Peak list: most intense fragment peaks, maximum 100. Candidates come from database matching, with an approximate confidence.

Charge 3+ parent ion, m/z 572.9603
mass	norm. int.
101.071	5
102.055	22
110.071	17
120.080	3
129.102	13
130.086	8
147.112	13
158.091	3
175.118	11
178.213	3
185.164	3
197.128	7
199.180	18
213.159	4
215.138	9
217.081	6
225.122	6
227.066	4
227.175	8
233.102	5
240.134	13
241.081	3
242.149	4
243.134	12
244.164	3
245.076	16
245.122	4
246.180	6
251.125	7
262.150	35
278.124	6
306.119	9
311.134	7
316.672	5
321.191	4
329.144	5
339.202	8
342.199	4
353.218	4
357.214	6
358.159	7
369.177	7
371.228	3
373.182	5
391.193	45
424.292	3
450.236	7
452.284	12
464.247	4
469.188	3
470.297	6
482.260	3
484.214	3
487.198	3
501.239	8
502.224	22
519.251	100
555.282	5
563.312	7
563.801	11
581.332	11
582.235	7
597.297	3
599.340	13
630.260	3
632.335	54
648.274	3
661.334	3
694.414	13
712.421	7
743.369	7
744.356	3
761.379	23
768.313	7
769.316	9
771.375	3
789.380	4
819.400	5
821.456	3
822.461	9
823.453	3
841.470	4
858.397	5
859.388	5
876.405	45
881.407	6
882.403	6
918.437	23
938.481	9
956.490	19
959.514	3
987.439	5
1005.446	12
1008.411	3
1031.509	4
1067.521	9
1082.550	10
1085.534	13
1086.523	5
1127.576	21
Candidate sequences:
1. EKVLELEDELQESR - very high, 99%
Mods: none | Chemical formula: C72H121N19O29 | Calculated mass: 1715.8578 Da | Backbone bonds with an ion: 11 of 13 | Measured neutral mass: 1715.859 Da
Fragment ions: 101.071 is imm(Q), 102.055 is a1, 158.091 is y1-NH3, 175.118 is y1, 185.164 is internal VL-CO, 213.159 is internal VL, 215.138 is internal LE-CO, 217.081 is internal ES, 225.122 is internal LE-H2O, 227.066 is internal ED-H2O, 240.134 is b2-H2O, 242.149 is internal LQ, 243.134 is internal LE, 245.076 is internal ED, 245.122 is y2-NH3, 251.125 is y4-H2O²⁺, 262.150 is y2, 316.672 is y5²⁺, 339.202 is b3-H2O, 342.199 is internal VLE, 357.214 is b3, 358.159 is internal LED, 373.182 is y3-H2O, 391.193 is y3, 452.284 is b4-H2O, 470.297 is b4, 501.239 is y4-H2O, 502.224 is y4-NH3, 519.251 is y4, 581.332 is b5-H2O, 599.340 is b5, 632.335 is y5, 694.414 is b6-H2O, 712.421 is b6, 743.369 is y6-H2O, 744.356 is y6-NH3, 761.379 is y6, 823.453 is b7-H2O, 841.470 is b7, 858.397 is y7-H2O, 876.405 is y7, 938.481 is b8-H2O, 956.490 is b8, 987.439 is y8-H2O, 1005.446 is y8, 1067.521 is b9-H2O, 1085.534 is b9

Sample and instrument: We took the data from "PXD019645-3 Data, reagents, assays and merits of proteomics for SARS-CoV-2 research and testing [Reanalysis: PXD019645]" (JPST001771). Sample details: material: cells. Peptides were produced with trypsin as the protease. Recorded on Orbitrap Fusion Lumos.